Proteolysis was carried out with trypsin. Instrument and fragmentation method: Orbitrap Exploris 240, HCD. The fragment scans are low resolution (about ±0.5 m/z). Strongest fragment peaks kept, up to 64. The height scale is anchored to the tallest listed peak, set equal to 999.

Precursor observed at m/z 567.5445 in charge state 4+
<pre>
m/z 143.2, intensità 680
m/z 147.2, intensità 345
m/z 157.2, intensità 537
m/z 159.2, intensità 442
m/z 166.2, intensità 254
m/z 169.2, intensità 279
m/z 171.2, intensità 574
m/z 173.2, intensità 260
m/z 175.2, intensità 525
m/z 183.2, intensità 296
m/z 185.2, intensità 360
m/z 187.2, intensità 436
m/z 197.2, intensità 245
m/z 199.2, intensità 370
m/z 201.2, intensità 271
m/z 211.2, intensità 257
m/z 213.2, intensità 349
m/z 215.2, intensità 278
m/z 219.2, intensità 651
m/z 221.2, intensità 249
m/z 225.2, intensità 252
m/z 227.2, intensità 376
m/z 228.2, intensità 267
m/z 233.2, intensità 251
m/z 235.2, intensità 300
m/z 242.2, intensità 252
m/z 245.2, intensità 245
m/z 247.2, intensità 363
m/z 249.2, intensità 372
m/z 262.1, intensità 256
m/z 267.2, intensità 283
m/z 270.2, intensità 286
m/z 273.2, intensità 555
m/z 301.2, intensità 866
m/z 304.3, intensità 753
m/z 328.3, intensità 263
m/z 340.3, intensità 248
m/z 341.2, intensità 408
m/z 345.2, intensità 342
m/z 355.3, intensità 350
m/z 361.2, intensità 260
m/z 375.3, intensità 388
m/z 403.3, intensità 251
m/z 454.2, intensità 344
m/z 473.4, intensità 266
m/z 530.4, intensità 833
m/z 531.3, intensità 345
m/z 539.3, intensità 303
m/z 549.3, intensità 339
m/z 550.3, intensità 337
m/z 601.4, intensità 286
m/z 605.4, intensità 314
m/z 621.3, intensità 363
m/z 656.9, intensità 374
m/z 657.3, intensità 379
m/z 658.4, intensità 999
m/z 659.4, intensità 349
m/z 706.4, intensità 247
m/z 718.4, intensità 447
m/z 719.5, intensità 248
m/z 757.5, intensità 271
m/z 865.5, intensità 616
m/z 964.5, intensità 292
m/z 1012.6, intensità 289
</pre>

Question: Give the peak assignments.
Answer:
157.2 y1-H2O
173.2 y3²⁺
175.2 y1
270.2 y2-H2O
273.2 a2
301.2 b2
328.3 y3-NH3
345.2 y3
473.4 y5
530.4 y6
531.3 y6+i
601.4 y7
621.3 b10²⁺
656.9 b11²⁺
658.4 y8
659.4 y8+i
706.4 b12²⁺
757.5 y9

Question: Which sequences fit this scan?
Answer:
1. HYPLVDHTYDAVVVGAGGAGLR (0.99)

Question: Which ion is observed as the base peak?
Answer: m/z 658.4 is y8: the last 8 residues (GAGGAGLR), charge 1+.